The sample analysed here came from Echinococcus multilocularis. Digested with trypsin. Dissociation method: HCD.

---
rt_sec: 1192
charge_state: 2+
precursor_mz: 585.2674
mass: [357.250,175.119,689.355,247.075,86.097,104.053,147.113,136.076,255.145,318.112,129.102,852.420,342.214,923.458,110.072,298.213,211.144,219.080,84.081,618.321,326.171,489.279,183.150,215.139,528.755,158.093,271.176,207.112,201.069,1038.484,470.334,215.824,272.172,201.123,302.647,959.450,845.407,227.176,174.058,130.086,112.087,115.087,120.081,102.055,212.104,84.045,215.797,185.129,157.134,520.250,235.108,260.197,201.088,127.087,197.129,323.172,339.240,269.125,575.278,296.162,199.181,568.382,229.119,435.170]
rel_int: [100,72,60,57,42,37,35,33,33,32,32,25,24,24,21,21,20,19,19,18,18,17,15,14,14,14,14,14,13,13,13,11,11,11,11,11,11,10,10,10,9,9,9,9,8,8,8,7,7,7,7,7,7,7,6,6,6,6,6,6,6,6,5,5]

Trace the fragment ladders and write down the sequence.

Precursor at m/z 585.2674 and 2+, hence neutral mass 1168.520 Da.

The y-ion series, read from the C-terminus, with a start of 19.018 (water plus a proton):
y1 175.119: +156.101 = R
y? 489.279: +314.160 = maybe K + W; order not shown
y? 618.321: +129.042 = E
y? 689.355: +71.034 = A
y? 852.420: +163.065 = Y
y? 923.458: +71.038 = A
y? 1038.484: +115.026 = D
Taking the last y ion from MH+ leaves 131.04 = M

b ladder (N-terminus first), start = proton (1.007):
b2 247.075: +246.068 = maybe D + M; order not shown
b3 318.112: +71.037 = A

Reading, N- to C-terminus: MDAYAE[314.160]R (unresolved stretches are given as masses).

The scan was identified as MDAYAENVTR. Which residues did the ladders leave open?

NVT weighs 314.159, for the gap of 314.160.
Total: 1168.518 Da calculated, 1168.520 Da from the precursor.

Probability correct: 0.99
Annotation: [(175.119, "y1 +R"), (489.279, "y4 +NVT"), (618.321, "y5 +E"), (689.355, "y6 +A"), (852.420, "y7 +Y"), (923.458, "y8 +A"), (1038.484, "y9 +D"), (247.075, "b2 +MD"), (318.112, "b3 +A"), (158.093, "y1-NH3"), (219.080, "a2"), (84.045, "E-H2O immonium"), (102.055, "E immonium"), (104.053, "M immonium"), (112.087, "R-NH3 immonium"), (136.076, "Y immonium")]